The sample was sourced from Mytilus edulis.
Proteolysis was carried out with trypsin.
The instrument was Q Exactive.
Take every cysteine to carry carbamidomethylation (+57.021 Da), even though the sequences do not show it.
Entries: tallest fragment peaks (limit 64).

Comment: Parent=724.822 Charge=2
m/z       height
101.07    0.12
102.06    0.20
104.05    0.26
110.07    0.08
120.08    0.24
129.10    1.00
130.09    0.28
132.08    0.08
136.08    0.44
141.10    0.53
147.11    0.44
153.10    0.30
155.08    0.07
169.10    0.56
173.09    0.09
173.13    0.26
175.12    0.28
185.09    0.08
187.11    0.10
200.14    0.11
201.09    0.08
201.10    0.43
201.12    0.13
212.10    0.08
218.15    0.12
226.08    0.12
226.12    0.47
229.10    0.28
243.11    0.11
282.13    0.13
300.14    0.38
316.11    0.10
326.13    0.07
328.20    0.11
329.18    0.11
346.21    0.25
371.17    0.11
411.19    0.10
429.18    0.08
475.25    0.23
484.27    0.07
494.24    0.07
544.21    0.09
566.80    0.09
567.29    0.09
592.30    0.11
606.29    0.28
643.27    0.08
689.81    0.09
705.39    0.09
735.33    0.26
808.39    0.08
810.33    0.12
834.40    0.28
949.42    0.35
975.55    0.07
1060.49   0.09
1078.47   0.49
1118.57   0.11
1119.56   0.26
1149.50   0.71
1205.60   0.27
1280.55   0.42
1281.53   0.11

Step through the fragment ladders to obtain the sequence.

Precursor record: m/z 724.822 | charge 2+ | neutral mass 1447.629 Da.

For the y series, read from the C-terminus and start from water plus a proton (19.018):
y1 147.11: +128.09 = K
y2 218.15: +71.04 = A
y3 346.21: +128.06 = Q
y4 475.25: +129.04 = E
y5 606.29: +131.04 = M
y6 735.33: +129.04 = E
y7 834.40: +99.07 = V
y8 949.42: +115.02 = D
y9 1078.47: +129.05 = E
y10 1149.50: +71.03 = A
y11 1280.55: +131.05 = M
From the final y ion to the whole peptide (MH+): 168.09 = maybe A + P; order not shown

The b series goes from the N-terminus, and its starting value is a proton (1.007):
b2 169.10: +168.09 = maybe A + P; order not shown
b3 300.14: +131.04 = M
b4 371.17: +71.03 = A

Sequence with mass gaps: [gap 168.09]MAEDVEMEQAK.

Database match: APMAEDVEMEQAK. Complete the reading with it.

The gap of 168.09 is AP, calculated 168.090.
Total: 1447.632 Da calculated, 1447.629 Da from the precursor.

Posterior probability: 0.99
Annotation: y1-H2O at 129.10 | y10 at 1149.50 | b2 at 169.10 | a2 at 141.10 | y9 at 1078.47 | y1 at 147.11 | PM-CO internal at 201.10 | y11 at 1280.55 | b3 at 300.14 | y8 at 949.42 | PM internal at 229.10 | y1-NH3 at 130.09 | y7 at 834.40 | y5 at 606.29 | Imm-M at 104.05 | y6 at 735.33 | y3 at 346.21 | y4 at 475.25 | Imm-E at 102.06 | y2-NH3 at 201.12 | b3-H2O at 282.13 | y2 at 218.15 | Imm-Q at 101.07 | y3-H2O at 328.20 | y2-H2O at 200.14 | y3-NH3 at 329.18 | b4 at 371.17 | AED internal at 316.11 | AE-CO internal at 173.09 | PMAED internal at 544.21 | AE internal at 201.09 | PMAE internal at 429.18 | PMAEDV internal at 643.27